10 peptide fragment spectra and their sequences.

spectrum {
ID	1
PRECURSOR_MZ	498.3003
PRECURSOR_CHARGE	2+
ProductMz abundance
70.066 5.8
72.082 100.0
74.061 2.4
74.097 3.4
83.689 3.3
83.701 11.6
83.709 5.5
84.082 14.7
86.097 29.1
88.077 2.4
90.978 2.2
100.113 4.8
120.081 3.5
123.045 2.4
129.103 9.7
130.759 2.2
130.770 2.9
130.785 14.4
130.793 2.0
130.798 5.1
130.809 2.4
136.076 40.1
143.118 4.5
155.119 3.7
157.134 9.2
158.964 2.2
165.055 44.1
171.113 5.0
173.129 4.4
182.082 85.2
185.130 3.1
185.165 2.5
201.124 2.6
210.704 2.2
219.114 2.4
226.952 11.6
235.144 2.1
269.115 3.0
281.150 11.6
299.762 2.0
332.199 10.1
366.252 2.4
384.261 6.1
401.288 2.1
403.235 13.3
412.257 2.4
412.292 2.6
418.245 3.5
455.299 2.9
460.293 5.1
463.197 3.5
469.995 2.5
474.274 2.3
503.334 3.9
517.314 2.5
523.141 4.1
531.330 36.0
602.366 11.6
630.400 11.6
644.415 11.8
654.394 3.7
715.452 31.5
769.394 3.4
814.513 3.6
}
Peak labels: 72.082 is imm V, 84.082 is imm K-NH3, 86.097 is imm L/I, 120.081 is imm F, 136.076 is imm Y, 143.118 is int. AV-CO, 157.134 is a2, 171.113 is int. AV, 182.082 is y1, 185.130 is b2, 219.114 is int. AF, 281.150 is y2, 332.199 is int. AFI, 366.252 is b4-H2O, 384.261 is b4, 403.235 is int. AFIA, 460.293 is int. IKAF, 503.334 is a5, 531.330 is b5, 644.415 is b6, 715.452 is b7, 814.513 is b8
Shortlist:
- AIKAFIAVY: 0.99
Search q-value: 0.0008; Measured neutral mass: 994.586 Da

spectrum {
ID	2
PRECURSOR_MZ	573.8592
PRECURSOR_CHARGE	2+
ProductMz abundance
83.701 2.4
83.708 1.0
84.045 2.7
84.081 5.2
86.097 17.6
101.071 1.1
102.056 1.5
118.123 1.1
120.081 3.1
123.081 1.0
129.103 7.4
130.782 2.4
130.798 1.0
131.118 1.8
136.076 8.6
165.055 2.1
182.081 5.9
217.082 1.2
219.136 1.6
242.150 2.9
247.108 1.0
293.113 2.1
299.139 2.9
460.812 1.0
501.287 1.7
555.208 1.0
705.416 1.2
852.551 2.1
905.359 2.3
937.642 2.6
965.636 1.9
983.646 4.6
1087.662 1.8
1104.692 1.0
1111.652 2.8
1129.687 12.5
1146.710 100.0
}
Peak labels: 84.045 is imm Q-NH3, 84.081 is imm K-NH3, 86.097 is imm L/I, 101.071 is imm Q, 136.076 is imm Y, 182.081 is y1, 852.551 is b7, 937.642 is a8, 965.636 is b8, 1146.710 is precursor
Shortlist:
- RIRKGLQLY: 0.90
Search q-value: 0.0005; Measured neutral mass: 1145.704 Da

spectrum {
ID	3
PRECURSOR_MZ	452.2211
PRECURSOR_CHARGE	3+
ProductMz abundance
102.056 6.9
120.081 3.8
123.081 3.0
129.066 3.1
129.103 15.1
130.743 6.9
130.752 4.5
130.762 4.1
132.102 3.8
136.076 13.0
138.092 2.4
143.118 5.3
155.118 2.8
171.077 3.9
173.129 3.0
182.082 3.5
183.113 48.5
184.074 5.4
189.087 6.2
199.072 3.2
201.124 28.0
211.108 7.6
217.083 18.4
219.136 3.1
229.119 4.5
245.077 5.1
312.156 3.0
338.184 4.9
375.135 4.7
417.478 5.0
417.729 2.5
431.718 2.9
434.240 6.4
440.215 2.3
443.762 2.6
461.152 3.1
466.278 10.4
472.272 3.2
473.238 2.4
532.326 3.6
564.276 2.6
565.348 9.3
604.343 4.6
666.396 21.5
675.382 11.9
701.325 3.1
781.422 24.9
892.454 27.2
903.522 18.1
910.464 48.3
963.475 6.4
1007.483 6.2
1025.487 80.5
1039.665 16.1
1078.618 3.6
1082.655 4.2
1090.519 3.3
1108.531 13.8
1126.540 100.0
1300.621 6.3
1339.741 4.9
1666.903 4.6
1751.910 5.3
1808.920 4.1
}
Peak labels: 102.056 is a1, 136.076 is imm Y, 182.082 is y1, 189.087 is int. TD-CO, 199.072 is int. TD-H2O, 201.124 is a2, 211.108 is b2-H2O, 217.083 is int. TD, 229.119 is b2, 245.077 is int. DE, 312.156 is b3-H2O, 338.184 is y2, 461.152 is int. TDED, 466.278 is y3, 565.348 is y4, 666.396 is y5, 781.422 is y6, 892.454 is y7-H2O, 910.464 is y7, 1007.483 is y8-H2O, 1025.487 is y8, 1108.531 is y9-H2O, 1126.540 is y9
Shortlist:
- EVTDEDTVKRY: 0.99
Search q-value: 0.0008; Measured neutral mass: 1353.641 Da

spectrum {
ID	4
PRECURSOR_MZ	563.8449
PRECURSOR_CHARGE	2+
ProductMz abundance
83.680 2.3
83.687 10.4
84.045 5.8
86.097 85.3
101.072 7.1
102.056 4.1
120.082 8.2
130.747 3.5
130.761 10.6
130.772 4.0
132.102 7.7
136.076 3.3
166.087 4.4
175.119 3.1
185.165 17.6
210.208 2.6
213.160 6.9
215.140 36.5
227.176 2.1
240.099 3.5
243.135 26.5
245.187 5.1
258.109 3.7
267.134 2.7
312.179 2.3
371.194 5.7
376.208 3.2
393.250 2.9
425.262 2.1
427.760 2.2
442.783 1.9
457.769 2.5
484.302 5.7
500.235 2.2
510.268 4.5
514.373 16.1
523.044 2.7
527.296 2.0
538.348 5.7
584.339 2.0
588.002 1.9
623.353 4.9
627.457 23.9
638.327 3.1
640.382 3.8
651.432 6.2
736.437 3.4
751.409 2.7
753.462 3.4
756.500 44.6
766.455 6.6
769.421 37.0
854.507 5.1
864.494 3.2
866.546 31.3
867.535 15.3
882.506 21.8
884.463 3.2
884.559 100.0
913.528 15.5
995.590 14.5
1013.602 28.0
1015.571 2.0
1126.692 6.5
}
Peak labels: 84.045 is imm E-H2O, 86.097 is imm L/I, 101.072 is imm Q, 102.056 is imm E, 132.102 is y1, 215.140 is a2, 227.176 is y2-H2O, 240.099 is int. EQ-H2O, 243.135 is b2, 245.187 is y2, 258.109 is int. EQ, 371.194 is b3, 376.208 is b6-H2O^2+, 442.783 is y7^2+, 500.235 is b4, 514.373 is y4, 527.296 is int. QEIR, 627.457 is y5, 751.409 is b6-H2O, 756.500 is y6, 769.421 is b6, 854.507 is a7, 864.494 is b7-H2O, 866.546 is y7-H2O, 867.535 is y7-NH3, 882.506 is b7, 884.559 is y7, 995.590 is b8, 1013.602 is y8, 1126.692 is precursor
Shortlist:
- IEQEIRILL: 0.99
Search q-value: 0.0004; Measured neutral mass: 1125.675 Da

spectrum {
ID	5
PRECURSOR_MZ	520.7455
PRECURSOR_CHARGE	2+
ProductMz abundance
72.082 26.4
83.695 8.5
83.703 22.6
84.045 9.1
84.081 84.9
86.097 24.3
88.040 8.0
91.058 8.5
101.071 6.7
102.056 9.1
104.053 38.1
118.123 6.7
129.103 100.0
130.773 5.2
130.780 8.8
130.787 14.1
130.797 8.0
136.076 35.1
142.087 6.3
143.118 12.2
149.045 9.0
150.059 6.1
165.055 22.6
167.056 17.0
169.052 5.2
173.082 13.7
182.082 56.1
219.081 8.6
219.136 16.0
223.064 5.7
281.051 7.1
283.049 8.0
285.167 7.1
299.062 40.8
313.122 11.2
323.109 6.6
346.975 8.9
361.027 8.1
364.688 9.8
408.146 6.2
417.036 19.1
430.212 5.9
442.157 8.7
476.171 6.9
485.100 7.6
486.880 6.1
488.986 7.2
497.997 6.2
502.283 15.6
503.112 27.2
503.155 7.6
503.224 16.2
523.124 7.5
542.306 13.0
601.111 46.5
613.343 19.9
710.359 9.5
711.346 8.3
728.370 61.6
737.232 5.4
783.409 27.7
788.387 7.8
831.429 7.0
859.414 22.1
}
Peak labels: 84.045 is imm E-H2O, 84.081 is imm K-NH3, 88.040 is imm D, 101.071 is imm Q, 102.056 is imm E, 104.053 is imm M, 136.076 is imm Y, 182.082 is y1, 285.167 is b2, 313.122 is y2, 364.688 is b6^2+, 430.212 is b7^2+, 542.306 is b4, 613.343 is b5, 710.359 is b6-H2O, 711.346 is b6-NH3, 728.370 is b6, 859.414 is b7
Shortlist:
- RQKEADMY: 0.99
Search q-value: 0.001; Measured neutral mass: 1039.476 Da

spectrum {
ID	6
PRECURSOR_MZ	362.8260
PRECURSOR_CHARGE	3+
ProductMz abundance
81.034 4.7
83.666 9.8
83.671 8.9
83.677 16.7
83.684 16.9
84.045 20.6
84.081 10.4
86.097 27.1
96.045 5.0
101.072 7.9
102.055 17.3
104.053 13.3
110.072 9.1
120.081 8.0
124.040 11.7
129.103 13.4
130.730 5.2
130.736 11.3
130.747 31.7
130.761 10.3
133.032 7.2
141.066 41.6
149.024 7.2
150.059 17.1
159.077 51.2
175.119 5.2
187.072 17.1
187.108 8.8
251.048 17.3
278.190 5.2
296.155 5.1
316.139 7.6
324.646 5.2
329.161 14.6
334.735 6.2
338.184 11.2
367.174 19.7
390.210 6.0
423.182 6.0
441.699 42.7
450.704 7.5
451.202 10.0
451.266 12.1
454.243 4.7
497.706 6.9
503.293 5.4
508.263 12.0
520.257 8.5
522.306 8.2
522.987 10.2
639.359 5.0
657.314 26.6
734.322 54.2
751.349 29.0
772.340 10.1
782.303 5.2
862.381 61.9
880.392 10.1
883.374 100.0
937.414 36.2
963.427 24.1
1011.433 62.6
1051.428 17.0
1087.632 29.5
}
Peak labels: 84.045 is imm E-H2O, 101.072 is imm Q, 102.055 is imm E, 104.053 is imm M, 110.072 is imm H, 150.059 is y1, 159.077 is a2, 187.072 is b2, 329.161 is y5^2+, 441.699 is y7-H2O^2+, 450.704 is y7^2+, 508.263 is int. DHRV, 520.257 is y4, 657.314 is y5, 772.340 is y6, 883.374 is y7-NH3, 937.414 is b8, 1011.433 is y8-H2O
Shortlist:
- GEQDHRVDM: 0.99
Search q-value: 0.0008; Measured neutral mass: 1085.456 Da

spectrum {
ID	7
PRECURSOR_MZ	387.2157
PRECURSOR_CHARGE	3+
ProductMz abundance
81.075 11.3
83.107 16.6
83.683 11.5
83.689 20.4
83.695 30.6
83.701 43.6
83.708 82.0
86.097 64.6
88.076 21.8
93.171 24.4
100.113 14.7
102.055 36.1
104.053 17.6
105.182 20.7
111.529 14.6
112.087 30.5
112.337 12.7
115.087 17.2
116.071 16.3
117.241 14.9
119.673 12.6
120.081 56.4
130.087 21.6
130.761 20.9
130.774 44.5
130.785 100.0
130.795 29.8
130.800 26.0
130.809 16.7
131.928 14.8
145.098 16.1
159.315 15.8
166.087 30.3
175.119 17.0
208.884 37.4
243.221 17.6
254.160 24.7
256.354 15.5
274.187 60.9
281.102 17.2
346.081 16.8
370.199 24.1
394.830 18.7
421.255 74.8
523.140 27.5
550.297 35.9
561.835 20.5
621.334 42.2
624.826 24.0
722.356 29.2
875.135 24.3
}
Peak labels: 102.055 is imm E, 112.087 is imm R-NH3, 120.081 is imm F, 166.087 is y1, 254.160 is b2, 370.199 is b6^2+, 421.255 is y3, 550.297 is y4, 621.334 is y5, 722.356 is b6-NH3
Shortlist:
- RPREAEVRF: 0.99
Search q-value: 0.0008; Measured neutral mass: 1158.625 Da

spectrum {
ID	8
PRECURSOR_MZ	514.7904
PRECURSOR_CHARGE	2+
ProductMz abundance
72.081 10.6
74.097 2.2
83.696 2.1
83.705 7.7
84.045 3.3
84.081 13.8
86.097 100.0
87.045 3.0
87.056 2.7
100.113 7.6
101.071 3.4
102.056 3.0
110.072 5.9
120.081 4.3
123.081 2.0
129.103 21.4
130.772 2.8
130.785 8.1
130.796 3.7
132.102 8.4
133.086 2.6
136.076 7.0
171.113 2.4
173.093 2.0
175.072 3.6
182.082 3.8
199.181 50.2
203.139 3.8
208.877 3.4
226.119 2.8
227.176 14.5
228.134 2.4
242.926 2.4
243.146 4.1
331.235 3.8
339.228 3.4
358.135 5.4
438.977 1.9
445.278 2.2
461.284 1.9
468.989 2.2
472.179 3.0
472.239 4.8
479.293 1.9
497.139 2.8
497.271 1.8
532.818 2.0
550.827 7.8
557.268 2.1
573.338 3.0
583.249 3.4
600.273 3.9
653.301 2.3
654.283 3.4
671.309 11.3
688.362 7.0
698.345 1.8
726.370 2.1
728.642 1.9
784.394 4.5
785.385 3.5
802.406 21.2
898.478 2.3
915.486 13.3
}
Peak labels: 84.045 is imm Q-NH3, 84.081 is imm K-NH3, 86.097 is imm L/I, 87.056 is imm N, 101.071 is imm Q, 132.102 is y1, 199.181 is a2, 203.139 is y2, 227.176 is b2, 228.134 is int. LN, 243.146 is int. NK, 331.235 is y3, 358.135 is int. NDQ, 445.278 is y4, 472.179 is int. NDQN, 573.338 is y5, 688.362 is y6, 698.345 is b6, 784.394 is y7-H2O, 785.385 is y7-NH3, 802.406 is y7, 915.486 is y8
Shortlist:
- ILNDQNKAL: 0.99
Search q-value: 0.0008; Measured neutral mass: 1027.566 Da

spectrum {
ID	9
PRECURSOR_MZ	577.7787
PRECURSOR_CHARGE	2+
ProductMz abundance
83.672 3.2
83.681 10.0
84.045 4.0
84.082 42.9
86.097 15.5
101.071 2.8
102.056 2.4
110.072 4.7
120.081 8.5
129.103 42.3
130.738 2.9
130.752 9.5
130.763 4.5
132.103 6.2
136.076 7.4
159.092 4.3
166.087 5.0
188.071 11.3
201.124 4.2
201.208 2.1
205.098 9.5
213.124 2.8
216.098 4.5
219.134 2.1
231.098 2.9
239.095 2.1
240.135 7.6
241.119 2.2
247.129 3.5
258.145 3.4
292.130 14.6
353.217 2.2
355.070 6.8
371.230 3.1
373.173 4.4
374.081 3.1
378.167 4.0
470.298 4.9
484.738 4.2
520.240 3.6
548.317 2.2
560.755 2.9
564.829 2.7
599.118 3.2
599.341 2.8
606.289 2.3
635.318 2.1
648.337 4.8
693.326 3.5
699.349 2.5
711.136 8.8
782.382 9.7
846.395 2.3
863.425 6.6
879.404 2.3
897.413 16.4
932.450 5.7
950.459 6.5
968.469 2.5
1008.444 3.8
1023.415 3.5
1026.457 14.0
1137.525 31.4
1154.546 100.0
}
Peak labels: 84.045 is imm E-H2O, 84.082 is imm K-NH3, 101.071 is imm Q, 102.056 is imm E, 120.081 is imm F, 159.092 is imm W, 205.098 is y1, 240.135 is b2-H2O, 241.119 is b2-NH3, 258.145 is b2, 292.130 is y2, 373.173 is b3, 520.240 is b4, 635.318 is y5, 648.337 is b5, 782.382 is y6, 846.395 is b7-NH3, 863.425 is b7, 879.404 is y7-H2O, 897.413 is y7, 932.450 is b8-H2O, 950.459 is b8, 1008.444 is y8-H2O, 1026.457 is y8, 1154.546 is precursor
Shortlist:
- KEDFKSQSW: 0.99
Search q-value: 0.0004; Measured neutral mass: 1153.543 Da

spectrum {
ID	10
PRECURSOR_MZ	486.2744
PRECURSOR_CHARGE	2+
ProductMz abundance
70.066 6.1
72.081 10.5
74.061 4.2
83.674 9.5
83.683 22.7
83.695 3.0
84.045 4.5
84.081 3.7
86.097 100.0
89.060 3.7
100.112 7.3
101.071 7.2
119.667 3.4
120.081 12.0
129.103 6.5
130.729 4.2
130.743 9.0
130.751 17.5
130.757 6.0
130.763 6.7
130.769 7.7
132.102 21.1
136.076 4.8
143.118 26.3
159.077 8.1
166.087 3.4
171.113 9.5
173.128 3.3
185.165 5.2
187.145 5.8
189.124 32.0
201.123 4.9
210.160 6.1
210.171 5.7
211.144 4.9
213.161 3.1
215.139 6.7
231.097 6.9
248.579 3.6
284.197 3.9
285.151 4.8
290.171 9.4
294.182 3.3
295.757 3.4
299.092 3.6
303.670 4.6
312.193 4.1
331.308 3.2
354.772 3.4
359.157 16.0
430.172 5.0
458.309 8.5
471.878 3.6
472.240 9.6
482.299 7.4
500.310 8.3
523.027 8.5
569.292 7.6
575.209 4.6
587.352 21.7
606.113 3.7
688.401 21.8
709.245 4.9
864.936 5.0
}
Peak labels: 70.066 is imm P, 74.061 is a1, 84.045 is imm E-H2O, 86.097 is imm L/I, 101.071 is imm Q, 132.102 is y1, 171.113 is y2-H2O, 189.124 is y2, 231.097 is b2, 290.171 is y3, 294.182 is int. PLT-H2O, 312.193 is int. PLT, 359.157 is b3, 472.240 is b4, 482.299 is y5-H2O, 500.310 is y5, 569.292 is b5
Shortlist:
- TEQLPLTGL: 0.99
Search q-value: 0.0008; Measured neutral mass: 970.534 Da

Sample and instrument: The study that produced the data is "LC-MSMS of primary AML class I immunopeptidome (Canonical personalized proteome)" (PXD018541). Sample organism: Homo sapiens. Data were acquired on peptides that had not been treated with a protease. Instrument = Q Exactive HF.